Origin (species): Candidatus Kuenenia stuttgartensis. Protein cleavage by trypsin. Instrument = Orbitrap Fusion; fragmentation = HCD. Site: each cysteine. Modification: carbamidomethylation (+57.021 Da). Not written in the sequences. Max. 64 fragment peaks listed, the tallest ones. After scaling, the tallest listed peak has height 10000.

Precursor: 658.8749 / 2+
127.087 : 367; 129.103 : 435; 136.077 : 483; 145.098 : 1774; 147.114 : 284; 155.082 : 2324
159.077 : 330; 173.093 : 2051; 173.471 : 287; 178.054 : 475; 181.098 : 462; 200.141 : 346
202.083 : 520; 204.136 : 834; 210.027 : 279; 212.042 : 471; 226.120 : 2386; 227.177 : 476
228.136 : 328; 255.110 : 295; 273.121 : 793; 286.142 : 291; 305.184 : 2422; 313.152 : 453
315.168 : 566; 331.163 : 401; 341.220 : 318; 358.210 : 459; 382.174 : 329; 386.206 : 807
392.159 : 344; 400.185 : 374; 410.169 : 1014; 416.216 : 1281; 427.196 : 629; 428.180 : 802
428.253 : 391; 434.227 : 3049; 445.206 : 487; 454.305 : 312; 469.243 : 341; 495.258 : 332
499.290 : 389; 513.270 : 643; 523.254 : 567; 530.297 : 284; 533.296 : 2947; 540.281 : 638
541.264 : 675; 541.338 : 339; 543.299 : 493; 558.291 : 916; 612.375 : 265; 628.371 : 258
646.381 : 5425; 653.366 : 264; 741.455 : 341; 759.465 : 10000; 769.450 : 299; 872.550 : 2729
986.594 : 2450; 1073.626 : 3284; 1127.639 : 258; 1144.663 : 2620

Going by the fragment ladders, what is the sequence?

From precursor m/z 658.8749 and charge 2+, the neutral mass comes to 1315.735 Da.

Starting from water plus a proton (19.018), the y series reads from the C-terminus:
y1 147.114: +128.096 = K
y2 204.136: +57.022 = G
y3 305.184: +101.048 = T
y4 434.227: +129.043 = E
y5 533.296: +99.069 = V
y6 646.381: +113.085 = L/I
y7 759.465: +113.084 = L/I
y8 872.550: +113.085 = L/I
y9 986.594: +114.044 = N
y10 1073.626: +87.032 = S
y11 1144.663: +71.037 = A
Difference between MH+ and the last y ion: 172.08 = a gap consistent with A + T

Series: b; read from: N-terminus; start: a proton (1.007):
b2 173.093: +172.086 = a gap consistent with A + T
b4 331.163: +158.070 = a gap consistent with A + S, or G + T
b5 445.206: +114.043 = N
b6 558.291: +113.085 = L/I

So far the sequence reads <172.086>ASNLLLVETGK, with masses in place of the unread parts. L is written for L/I.

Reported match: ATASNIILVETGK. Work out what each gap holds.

AT accounts for the 172.086 gap (calc. 172.085).
The peptide's calculated mass is 1315.735 Da.

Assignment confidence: 99%
What each peak is:
ion	m/z
y1-H2O	129.10
a2	145.10
y1	147.11
b2-H2O	155.08
int(AS)	159.08
b2	173.09
int(NI-CO)	200.14
int(SN)	202.08
y2	204.14
b3-H2O	226.12
int(II)	227.18
int(NI)	228.14
int(ASN-H2O)	255.11
int(ASN)	273.12
y3	305.18
b4-H2O	313.15
int(SNI)	315.17
b4	331.16
int(NII)	341.22
int(ASNI)	386.21
y4-H2O	416.22
b5-H2O	427.20
b5-NH3	428.18
int(SNII)	428.25
y4	434.23
b5	445.21
int(NIIL)	454.31
a6	530.30
y5	533.30
b6-H2O	540.28
b6-NH3	541.26
b6	558.29
y6-H2O	628.37
y6	646.38
b7-H2O	653.37
y7-H2O	741.46
y7	759.47
y8	872.55
y9	986.59
y10	1073.63
y11-NH3	1127.64
y11	1144.66